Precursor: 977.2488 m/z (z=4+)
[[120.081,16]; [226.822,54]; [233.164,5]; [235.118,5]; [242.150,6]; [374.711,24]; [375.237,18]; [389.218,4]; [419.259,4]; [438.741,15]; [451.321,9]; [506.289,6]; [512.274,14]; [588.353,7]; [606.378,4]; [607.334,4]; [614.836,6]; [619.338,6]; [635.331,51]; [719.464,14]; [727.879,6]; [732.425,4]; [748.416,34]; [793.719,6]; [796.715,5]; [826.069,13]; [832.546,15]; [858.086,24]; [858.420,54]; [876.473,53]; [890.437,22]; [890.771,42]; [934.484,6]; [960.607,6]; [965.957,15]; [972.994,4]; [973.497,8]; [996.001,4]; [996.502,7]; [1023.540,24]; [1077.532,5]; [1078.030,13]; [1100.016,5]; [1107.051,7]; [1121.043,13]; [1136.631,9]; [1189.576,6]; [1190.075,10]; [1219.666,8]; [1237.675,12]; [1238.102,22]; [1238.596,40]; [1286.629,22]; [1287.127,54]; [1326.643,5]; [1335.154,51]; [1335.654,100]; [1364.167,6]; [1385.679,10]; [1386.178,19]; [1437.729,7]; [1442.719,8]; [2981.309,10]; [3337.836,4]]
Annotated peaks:
120.08 imm. F
235.12 internal-PH
242.15 internal-IQ
375.24 y3
389.22 internal-IQF
419.26 b1
506.29 b2
607.33 a3
614.84 y11++
635.33 b3
727.88 y13++
748.42 b4
858.09 y22+++
858.42 y22+++ isotope
876.47 b5
890.44 y23+++
890.77 y23+++ isotope
972.99 precursor-NH3++++
973.50 y9
996.00 y17++
996.50 y17++ isotope
1023.54 b6
1077.53 y18++
1078.03 y18++ isotope
1121.04 y19++
1136.63 b7
1189.58 y20++
1190.08 y20++ isotope
1219.67 b8-H2O
1237.68 b8
1238.10 y21++
1238.60 y21++ isotope
1286.63 y22++
1287.13 y22++ isotope
1326.64 y23-NH3++
1335.15 y23++
1335.65 y23++ isotope
1385.68 y24++
1386.18 y24++ isotope
1437.73 y13-NH3
Call: [TMTpro]-NSEIQFLTPPPHSYYEMIPERVPGVTEDISR
Conf.: 99%
Alternative assignments: none found
Modified residues: a TMTpro tag on the N-terminus | Backbone bonds with an ion: 18 of 30 | Taxon: Bdellovibrio bacteriovorus | Precursor neutral mass: 3904.966 Da | Residues whose order the peaks leave open: Y15-I18, P19-E20, R21-V22, P23-D28, I29-R31

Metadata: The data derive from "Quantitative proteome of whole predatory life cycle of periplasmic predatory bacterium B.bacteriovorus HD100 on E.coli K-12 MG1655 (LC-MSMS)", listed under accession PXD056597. In terms of species, the sample is from Bdellovibrio bacteriovorus HD100. Sample conditions: strain: HD100 and K-12 MG1655; material: cell pellet; genotype: wild type; medium: Ca/HEPES buffer. Enzyme: trypsin. Which instrument? Orbitrap Fusion Lumos.